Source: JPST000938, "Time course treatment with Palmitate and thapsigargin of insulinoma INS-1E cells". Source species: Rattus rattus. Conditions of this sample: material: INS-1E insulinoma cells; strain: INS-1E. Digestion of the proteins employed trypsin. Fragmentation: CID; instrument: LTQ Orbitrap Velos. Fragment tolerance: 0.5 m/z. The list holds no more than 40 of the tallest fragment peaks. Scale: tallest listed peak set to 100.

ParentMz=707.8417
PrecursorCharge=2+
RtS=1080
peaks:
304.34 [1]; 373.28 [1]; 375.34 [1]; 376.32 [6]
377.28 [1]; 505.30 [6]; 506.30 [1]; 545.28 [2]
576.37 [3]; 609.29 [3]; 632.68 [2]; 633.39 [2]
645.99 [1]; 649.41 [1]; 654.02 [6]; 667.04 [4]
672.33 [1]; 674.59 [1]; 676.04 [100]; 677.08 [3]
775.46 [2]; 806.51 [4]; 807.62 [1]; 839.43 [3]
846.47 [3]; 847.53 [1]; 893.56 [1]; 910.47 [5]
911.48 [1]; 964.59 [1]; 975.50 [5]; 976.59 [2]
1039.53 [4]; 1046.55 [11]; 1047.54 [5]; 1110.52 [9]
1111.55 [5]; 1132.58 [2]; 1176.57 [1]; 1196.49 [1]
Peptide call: (+304.21)-AEATESAM(+15.99)ER (0.99)
Mods: an iTRAQ 8-plex tag on the N-terminus and oxidation on M8 | Chemical formula: C49[13C]7H95N16[15N]O23S | Monoisotopic mass: 1413.6713 Da | Precursor mass error: -1.7 ppm | Share of listed intensity explained: 17% | Bonds covered: 5 of 9 | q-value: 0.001 | Source protein: Heterogeneous nuclear ribonucleoproteins A2/B1 (Hnrnpa2b1, A0ABK0KZ59) | Stretches of unproven order: T4-E5, S6-M8, E9-R10
Annotated peaks: y5+ (609.29), y7+ (839.43), y8+ (910.47), y9+ (1039.53), b1+ (376.32), b3+ (576.37), b5+ (806.51), b8+ (1111.55), b1+ iso1 (377.28), b5+ iso1 (807.62), y8+ iso1 (911.48)